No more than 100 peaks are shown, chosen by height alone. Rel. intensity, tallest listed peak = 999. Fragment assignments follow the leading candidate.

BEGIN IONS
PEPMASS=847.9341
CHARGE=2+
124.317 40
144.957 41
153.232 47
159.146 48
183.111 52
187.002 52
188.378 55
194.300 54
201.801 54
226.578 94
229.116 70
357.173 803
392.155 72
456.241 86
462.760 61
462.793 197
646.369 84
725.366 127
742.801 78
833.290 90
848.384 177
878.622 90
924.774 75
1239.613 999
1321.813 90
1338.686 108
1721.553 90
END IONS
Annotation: 229.116 b2; 357.173 b3; 456.241 b4; 646.369 y6; 725.366 y13-NH3++; 1239.613 y11; 1338.686 y12
Likeliest peptide: LDQVTSNQYTIDAVK
Estimated probability: 90%
Mods: none; Formula: C73H119N19O27; Intensity explained: 59%; Backbone bonds with an ion: 4 of 14; Observed mass: 1693.854 Da

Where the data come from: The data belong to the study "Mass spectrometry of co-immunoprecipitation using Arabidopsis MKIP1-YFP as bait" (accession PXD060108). Species sampled: Arabidopsis thaliana. Recorded for this sample: strain: Col-0; extract: anti-YFP co-immunoprecipitate. Digestion enzyme: trypsin. Measured on Q Exactive. Where isotope peaks gave a fragment's charge, it was converted to its singly charged m/z.